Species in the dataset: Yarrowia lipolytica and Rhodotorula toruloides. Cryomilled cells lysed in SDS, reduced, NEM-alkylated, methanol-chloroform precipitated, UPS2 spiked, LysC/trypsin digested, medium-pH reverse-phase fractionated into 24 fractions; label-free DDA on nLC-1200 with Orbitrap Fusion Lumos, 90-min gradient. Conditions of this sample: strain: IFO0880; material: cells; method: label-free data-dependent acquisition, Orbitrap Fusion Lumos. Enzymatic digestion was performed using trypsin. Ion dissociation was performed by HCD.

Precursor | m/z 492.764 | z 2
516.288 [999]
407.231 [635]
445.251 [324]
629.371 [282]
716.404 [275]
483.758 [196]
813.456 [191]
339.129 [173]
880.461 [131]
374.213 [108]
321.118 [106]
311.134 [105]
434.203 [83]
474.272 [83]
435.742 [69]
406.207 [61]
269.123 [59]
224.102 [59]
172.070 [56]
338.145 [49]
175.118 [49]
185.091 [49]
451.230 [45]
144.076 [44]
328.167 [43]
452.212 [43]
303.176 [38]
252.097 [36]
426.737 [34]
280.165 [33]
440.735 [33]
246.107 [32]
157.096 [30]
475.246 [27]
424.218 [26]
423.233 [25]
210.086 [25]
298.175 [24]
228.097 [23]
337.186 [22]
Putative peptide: NGPSIAAAQR (0.99)
Elemental formula: C40H69N15O14
Intensity explained: 81%
Bonds covered: 9 of 9
Identified fragments: 516.288: y5+ | 407.231: y8++ | 445.251: y4+ | 629.371: y6+ | 716.404: y7+ | 483.758: precursor-H2O++ | 813.456: y8+ | 339.129: b4-NH3+ | 374.213: y3+ | 435.742: y9++ | 269.123: b3+ | 172.070: b2+ | 338.145: b4-H2O+ | 175.118: y1+ | 185.091: int PS | 451.230: b5-H2O+ | 144.076: a2+ | 452.212: b5-NH3+ | 303.176: y2+ | 252.097: b3-NH3+ | 426.737: y9-H2O++ | 280.165: int PSI-H2O | 157.096: int PS-CO | 298.175: int PSI